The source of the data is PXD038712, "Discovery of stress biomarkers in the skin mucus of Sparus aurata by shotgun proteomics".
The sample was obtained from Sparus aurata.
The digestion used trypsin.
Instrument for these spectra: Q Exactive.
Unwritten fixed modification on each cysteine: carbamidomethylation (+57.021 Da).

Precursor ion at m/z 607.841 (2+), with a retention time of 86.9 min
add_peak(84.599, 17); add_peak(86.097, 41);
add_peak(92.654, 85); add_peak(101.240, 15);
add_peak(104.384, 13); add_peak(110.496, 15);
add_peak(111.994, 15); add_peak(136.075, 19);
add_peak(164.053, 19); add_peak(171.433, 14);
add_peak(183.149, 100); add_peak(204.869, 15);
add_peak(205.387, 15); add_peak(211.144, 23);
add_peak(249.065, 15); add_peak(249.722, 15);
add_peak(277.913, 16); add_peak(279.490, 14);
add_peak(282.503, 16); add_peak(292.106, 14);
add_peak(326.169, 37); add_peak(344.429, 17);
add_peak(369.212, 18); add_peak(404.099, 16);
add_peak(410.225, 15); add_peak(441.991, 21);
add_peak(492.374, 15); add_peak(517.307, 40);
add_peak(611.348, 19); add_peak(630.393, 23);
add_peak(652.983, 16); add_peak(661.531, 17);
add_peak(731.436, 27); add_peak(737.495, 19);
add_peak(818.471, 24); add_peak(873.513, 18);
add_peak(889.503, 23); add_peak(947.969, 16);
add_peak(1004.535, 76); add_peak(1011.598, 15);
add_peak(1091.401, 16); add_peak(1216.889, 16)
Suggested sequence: PLDASTILASAR (very high)
Monoisotopic mass: 1213.6667 Da | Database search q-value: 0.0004 | Taxon: Sparus aurata | Order not shown by the fragments: P1-L2, L8-R12
Annotated peaks: imm L/I (86.097), a2 (183.149), b2 (211.144), b3 (326.169), y5 (517.307), y6 (630.393), y7 (731.436), y8 (818.471), y9 (889.503), y10 (1004.535)